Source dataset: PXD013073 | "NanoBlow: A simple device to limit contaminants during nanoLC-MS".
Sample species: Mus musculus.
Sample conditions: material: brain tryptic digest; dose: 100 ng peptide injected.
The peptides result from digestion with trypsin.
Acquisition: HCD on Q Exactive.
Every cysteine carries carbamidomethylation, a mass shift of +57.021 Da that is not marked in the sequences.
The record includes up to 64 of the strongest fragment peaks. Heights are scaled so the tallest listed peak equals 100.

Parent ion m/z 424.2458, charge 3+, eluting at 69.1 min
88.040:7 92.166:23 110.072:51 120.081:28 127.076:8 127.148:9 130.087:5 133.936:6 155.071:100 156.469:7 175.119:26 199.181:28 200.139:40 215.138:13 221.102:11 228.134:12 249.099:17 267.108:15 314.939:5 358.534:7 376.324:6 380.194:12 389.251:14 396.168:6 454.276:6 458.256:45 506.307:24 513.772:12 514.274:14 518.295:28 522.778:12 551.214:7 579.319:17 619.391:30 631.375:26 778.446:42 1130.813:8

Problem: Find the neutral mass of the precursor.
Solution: With 1.00728 as the proton mass, (m/z − 1.00728) × 3 = 1269.716 Da.

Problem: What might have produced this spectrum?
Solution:
1) ILEHFLETIR | almost certain, 99%

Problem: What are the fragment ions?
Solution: 175.12 [y1+ +R], 389.25 [y3+ +TI], 518.30 [y4+ +E], 631.38 [y5+ +L], 778.45 [y6+ +F], 458.26 [y7++ +H], 522.78 [y8++ +E], 579.32 [y9++ +L], 513.77 [y8-H2O++], 199.18 [a2+], 215.14 [internal TI], 249.10 [internal EH-H2O], 267.11 [internal EH], 380.19 [internal LEH], 110.07 [imm. H], 120.08 [imm. F], 514.27 [y8-H2O++ isotope]